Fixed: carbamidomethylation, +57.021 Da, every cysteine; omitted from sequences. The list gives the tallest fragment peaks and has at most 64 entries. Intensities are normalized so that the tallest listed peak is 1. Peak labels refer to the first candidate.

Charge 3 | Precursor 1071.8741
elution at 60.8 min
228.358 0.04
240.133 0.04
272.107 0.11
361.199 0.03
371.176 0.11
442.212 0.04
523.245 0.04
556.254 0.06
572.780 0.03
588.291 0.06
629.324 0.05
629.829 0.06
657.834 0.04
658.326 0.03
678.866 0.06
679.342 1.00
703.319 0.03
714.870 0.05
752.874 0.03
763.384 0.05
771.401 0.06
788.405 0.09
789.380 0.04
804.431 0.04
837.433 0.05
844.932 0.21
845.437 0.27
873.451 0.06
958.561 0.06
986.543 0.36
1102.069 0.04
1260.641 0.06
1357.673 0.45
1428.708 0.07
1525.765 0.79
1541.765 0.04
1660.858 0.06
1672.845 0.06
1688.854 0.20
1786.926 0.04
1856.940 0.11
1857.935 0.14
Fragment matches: none made
Peptide matches: unassigned

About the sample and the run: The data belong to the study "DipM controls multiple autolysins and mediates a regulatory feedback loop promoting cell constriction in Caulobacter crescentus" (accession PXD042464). Material from Caulobacter vibrioides was analysed. Sample conditions: strain: NA1000 derivative; material: cells; extract: anti-FLAG co-immunoprecipitation after formaldehyde crosslinking. Digested with trypsin. The fragmentation method was HCD, and the measurements were made on Q Exactive Plus.